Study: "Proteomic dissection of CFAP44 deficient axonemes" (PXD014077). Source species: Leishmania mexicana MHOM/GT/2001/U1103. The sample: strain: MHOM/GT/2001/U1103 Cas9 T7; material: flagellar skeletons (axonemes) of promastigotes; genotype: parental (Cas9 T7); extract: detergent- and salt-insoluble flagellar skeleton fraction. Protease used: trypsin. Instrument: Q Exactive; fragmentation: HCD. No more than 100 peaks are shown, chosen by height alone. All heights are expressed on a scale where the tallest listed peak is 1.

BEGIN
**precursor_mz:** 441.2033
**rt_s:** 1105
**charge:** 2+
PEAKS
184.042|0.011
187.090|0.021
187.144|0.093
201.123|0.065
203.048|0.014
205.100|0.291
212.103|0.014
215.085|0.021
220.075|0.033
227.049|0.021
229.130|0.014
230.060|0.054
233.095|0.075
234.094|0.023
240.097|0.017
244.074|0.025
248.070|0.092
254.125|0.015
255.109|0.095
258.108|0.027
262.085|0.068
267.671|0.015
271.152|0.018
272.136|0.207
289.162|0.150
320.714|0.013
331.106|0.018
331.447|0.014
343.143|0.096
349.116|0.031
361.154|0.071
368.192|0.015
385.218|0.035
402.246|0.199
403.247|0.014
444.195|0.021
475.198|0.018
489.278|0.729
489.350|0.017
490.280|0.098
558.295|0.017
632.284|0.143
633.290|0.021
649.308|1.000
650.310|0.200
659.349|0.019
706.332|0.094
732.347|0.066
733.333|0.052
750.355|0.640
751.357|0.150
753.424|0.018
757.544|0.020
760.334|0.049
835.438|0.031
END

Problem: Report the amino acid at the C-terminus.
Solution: Arginine, R.

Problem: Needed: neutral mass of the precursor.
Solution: 880.392 Da, from (m/z − 1.00728) × 2.

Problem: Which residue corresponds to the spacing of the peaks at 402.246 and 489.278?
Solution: The gap is 87.032, which matches serine (S), residue mass 87.032.

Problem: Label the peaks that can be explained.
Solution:
  289.162 y2 +NR
  402.246 y3 +L
  489.278 y4 +S
  649.308 y5 +C[+57.0215]
  750.355 y6 +T
  233.095 b2 +MT
  271.152 y2-H2O
  272.136 y2-NH3
  385.218 y3-NH3
  632.284 y5-NH3
  732.347 y6-H2O
  733.333 y6-NH3
  215.085 b2-H2O
  205.100 a2
  201.123 internal SL
  220.075 internal C[+57.0215]S-CO
  230.060 internal C[+57.0215]S-H2O
  244.074 internal TC[+57.0215]-H2O
  248.070 internal C[+57.0215]S
  262.085 internal TC[+57.0215]
  331.106 internal TC[+57.0215]S-H2O
  343.143 internal C[+57.0215]SL-H2O
  349.116 internal TC[+57.0215]S
  361.154 internal C[+57.0215]SL
  475.198 internal C[+57.0215]SLN
  403.247 y3 iso1
  490.280 y4 iso1
  633.290 y5-NH3 iso1
  650.310 y5 iso1
  751.357 y6 iso1

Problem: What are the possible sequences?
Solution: {"MTC[+57.0215]SLNR": "99%"}

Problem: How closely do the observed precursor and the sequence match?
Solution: The calculated m/z is 441.2020, so the error is +2.9 ppm.